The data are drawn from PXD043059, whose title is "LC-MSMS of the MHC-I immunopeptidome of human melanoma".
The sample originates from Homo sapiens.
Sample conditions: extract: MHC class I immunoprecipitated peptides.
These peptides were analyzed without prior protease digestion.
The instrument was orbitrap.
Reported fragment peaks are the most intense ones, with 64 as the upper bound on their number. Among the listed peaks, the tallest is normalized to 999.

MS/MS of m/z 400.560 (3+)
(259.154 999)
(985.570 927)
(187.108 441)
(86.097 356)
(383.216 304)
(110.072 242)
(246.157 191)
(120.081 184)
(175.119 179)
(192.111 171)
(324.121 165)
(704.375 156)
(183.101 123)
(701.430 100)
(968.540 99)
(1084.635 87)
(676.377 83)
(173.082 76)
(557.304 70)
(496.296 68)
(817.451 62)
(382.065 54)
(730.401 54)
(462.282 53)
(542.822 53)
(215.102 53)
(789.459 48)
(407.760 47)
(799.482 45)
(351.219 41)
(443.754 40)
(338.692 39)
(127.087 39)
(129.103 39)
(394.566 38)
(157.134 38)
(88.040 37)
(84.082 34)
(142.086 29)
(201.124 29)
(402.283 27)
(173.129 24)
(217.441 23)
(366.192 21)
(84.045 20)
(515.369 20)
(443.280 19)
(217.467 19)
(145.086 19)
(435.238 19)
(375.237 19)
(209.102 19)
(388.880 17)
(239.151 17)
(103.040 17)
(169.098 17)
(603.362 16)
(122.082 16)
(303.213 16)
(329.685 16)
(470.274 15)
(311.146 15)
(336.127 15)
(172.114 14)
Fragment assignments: 175.12 [y1], 246.16 [y2], 383.22 [y3], 192.11 [y3++], 496.30 [y4], 730.40 [y6], 443.75 [y7++], 985.57 [y8], 1084.64 [y9], 542.82 [y9++], 215.10 [b2], 470.27 [b4], 557.30 [b5], 704.38 [b6], 817.45 [b7], 366.19 [y3-NH3], 435.24 [y7-NH3++], 968.54 [y8-NH3], 88.04 [a1], 187.11 [a2], 676.38 [a6], 789.46 [a7], 209.10 [internal HA], 86.10 [imm L/I], 110.07 [imm H], 120.08 [imm F]
Ranked matches:
#1 DVVRSFLHAR (99%)
Modified residues: none
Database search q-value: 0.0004
From protein: 26S proteasome non-ATPase regulatory subunit 3 (PSMD3, O43242)
Taxon: Homo sapiens
Observed mass: 1198.658 Da
Stretches of unproven order: none